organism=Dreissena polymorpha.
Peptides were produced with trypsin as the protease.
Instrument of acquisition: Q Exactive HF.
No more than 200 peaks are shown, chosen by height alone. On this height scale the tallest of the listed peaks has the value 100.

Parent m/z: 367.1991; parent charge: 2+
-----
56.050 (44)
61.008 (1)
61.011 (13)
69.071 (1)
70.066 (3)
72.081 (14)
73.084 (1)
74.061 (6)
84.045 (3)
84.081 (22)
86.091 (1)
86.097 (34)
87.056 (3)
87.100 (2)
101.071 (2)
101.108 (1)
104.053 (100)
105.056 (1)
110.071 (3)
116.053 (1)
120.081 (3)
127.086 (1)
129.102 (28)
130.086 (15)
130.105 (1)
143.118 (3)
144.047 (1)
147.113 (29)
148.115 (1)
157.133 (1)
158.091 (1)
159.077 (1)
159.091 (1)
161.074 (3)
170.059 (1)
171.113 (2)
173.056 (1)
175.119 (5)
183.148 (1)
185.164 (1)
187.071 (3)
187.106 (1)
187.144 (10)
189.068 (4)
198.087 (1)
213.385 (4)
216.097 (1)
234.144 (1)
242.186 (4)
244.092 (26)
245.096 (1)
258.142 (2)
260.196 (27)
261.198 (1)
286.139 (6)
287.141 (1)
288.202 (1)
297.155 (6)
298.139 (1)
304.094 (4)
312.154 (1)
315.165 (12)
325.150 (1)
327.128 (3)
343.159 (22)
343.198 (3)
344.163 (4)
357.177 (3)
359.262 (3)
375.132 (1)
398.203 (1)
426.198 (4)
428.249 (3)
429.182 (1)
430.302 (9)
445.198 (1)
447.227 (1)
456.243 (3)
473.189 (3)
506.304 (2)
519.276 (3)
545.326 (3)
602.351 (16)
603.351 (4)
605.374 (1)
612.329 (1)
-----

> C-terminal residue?
Lysine, K.

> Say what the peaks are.
y1 (147.113) | y2 (260.196) | y3 (359.262) | y4 (430.302) | y5 (545.326) | y6 (602.351) | b2 (189.068) | b3 (304.094) | b4 (375.132) | y1-H2O (129.102) | y1-NH3 (130.086) | y2-H2O (242.186) | a2 (161.074) | internal-AV-CO (143.118) | internal-DA-CO (159.077) | internal-AV (171.113) | internal-GD (173.056) | internal-DA (187.071) | internal-GDA (244.092) | internal-DAV (286.139) | internal-GDAV (343.159) | Imm-V (72.081) | Imm-K-NH3 (84.081) | Imm-L/I (86.097) | Imm-K (101.108) | Imm-M (104.053) | Imm-V 13C (73.084) | Imm-L/I 13C (87.100) | Imm-M 13C (105.056) | y1-H2O 13C (130.105) | y1 13C (148.115) | internal-GDA 13C (245.096) | y2 13C (261.198) | internal-DAV 13C (287.141) | internal-GDAV 13C (344.163) | y6 13C (603.351)

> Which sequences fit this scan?
#1 MGDAVIK (0.99)